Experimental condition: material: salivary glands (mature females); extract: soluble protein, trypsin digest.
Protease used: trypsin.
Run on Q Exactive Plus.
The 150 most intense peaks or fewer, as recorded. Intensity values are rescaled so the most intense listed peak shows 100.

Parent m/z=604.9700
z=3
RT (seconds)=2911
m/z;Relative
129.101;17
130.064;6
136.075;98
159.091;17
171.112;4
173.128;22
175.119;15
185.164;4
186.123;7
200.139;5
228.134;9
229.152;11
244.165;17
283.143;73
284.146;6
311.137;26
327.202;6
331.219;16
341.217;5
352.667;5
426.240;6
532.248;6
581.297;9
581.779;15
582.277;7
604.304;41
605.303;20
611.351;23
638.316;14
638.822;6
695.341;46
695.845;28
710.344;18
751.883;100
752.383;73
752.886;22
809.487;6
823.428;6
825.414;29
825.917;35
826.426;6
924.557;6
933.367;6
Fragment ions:
ion	m/z
y1 +R	175.119
y2 +R	331.219
y5++ +EED	352.667
y8++ +LMD	532.248
y9++ +V	581.779
y10++ +L	638.316
y11++ +N	695.341
y12++ +L	751.883
y13++ +F	825.414
b2 +YF	311.137
y7-NH3	933.367
a2	283.143
internal LN-CO	200.139
internal LN	228.134
internal NLV	327.202
internal LNL	341.217
imm. Y	136.075
a2 isotope	284.146
y9++ isotope	582.277
y10++ isotope	638.822
y11++ isotope	695.845
y12++ isotope	752.383
y12++ 2nd isotope	752.886
y13++ isotope	825.917
y13++ 2nd isotope	826.426
ID: YFLNLVLMDEEDRR
Est. probability: 99%
Modifications: none; Elemental formula: C80H125N21O25S; Monoisotopic mass: 1811.8876 Da; Matched intensity: 73%; Backbone bonds with an ion: 9 of 13; Stretches of unproven order: L7-D9, E10-D12